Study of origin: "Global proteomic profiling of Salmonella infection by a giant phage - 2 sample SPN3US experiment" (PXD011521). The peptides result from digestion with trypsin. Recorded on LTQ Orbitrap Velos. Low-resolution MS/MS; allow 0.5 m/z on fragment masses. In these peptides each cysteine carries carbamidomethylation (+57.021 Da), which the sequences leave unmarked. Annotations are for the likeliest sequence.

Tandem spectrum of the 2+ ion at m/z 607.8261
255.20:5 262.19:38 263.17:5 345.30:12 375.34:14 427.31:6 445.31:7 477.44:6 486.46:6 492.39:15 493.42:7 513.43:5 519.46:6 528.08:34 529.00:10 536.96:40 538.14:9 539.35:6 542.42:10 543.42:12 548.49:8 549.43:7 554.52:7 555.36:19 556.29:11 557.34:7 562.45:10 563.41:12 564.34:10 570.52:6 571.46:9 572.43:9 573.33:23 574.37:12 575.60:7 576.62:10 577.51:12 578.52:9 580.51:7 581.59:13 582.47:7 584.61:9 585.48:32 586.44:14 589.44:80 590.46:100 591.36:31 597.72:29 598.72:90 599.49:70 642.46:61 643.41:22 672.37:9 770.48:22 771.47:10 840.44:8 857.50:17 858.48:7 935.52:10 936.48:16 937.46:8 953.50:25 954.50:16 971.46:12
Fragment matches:
262.19 y2
375.34 y3
585.48 y5
642.46 y6
770.48 y7
857.50 y8
971.46 y9
486.46 y9(2+)
536.96 y10(2+)
572.43 y11(2+)
445.31 b5
573.33 b6
953.50 b10
427.31 b5-H2O
555.36 b6-H2O
935.52 b10-H2O
936.48 b10-NH3
598.72 precursor-H2O(2+)
586.44 y5 isotope
643.41 y6 isotope
771.47 y7 isotope
858.48 y8 isotope
937.46 b10-NH3 isotope
Interpretation: AATNSQGPLISR
Match probability: 0.99
Error: -3.2 ppm
Explained intensity: 44%
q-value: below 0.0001
Order taken from the database: P8-L9, S11-R12